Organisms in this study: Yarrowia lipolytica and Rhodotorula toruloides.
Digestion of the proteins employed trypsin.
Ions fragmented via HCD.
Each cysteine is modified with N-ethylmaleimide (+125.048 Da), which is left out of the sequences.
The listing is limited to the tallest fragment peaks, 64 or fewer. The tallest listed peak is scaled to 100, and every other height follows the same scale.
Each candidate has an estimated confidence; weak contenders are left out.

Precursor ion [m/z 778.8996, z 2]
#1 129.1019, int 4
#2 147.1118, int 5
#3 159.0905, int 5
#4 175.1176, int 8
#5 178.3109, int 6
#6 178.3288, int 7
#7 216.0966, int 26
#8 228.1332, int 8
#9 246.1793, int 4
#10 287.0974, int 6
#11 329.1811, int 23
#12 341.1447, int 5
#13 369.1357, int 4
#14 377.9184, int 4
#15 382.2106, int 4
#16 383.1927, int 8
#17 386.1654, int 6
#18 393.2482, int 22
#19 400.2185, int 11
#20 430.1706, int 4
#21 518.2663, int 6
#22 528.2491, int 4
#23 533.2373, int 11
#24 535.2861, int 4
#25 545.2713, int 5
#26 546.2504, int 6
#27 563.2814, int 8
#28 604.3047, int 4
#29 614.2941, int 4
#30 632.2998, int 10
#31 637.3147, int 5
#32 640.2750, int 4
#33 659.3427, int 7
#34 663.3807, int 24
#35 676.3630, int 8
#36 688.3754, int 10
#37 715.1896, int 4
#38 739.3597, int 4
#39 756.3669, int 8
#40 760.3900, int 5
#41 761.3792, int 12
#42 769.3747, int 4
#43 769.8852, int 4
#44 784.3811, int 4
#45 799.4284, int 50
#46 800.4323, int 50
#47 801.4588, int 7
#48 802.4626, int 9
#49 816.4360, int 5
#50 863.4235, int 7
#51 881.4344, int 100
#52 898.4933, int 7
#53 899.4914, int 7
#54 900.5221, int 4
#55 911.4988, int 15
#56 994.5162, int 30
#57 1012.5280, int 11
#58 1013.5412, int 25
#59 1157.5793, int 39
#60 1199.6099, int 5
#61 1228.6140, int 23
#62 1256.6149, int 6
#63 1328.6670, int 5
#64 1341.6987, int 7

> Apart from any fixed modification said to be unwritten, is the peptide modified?
No, none to report.

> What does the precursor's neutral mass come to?
A neutral mass of 1555.785 Da follows from (m/z − 1.00728) × 2.

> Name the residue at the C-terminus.
K = lysine.

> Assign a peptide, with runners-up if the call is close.
TNLAYLPFSSGTTGK (prob. 0.99)

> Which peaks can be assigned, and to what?
129.1019 (y1-18), 147.1118 (y1), 216.0966 (b2), 228.1332 (internal NL), 329.1811 (b3), 382.2106 (b4-18), 383.1927 (b4-17), 400.2185 (b4), 535.2861 (a5), 545.2713 (b5-18), 546.2504 (b5-17), 563.2814 (b5), 637.3147 (y7), 659.3427 (b6-17), 676.3630 (b6), 769.8852 (prec-18^2+), 784.3811 (y8), 863.4235 (y9-18), 881.4344 (y9), 994.5162 (y10), 1157.5793 (y11), 1228.6140 (y12), 1341.6987 (y13)

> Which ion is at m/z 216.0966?
The peak at m/z 216.0966 belongs to b2, i.e. the first 2 residues (TN), charge 1+.

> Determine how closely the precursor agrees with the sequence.
The calculated m/z is 778.9014, so the error is -2.3 ppm.